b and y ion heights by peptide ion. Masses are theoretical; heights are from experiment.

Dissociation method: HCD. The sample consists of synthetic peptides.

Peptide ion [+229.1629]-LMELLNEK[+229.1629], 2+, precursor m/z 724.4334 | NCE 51
343.254  100 "b1"
376.276  22 "y1"
474.295  57 "b2"
505.318  8 "y2"
603.337  77 "b3"
619.361  7 "y3"
716.421  13 "b4"
732.445  3 "y4"
829.505  2 "b5"

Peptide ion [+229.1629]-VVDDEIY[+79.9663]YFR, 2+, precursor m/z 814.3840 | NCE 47
175.119  100 "y1"
322.187  22 "y2"
329.239  64 "b1"
428.307  21 "b2"
485.251  12 "y3"
543.334  37 "b3"
658.361  90 "b4"
728.280  5 "y4"
787.404  80 "b5"
841.364  9 "y5"
900.488  14 "b6"
970.407  5 "y6"
1085.434  9 "y7"
1143.517  3 "b7"

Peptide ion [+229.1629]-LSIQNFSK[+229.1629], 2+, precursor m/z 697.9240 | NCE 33
343.254  79 "b1"
376.276  62 "y1"
430.286  67 "b2"
463.308  62 "y2"
543.370  38 "b3"
610.376  38 "y3"
671.429  42 "b4"
724.419  50 "y4"
785.472  29 "b5"
852.478  58 "y5"
932.540  21 "b6"
965.562  38 "y6"
1052.594  100 "y7"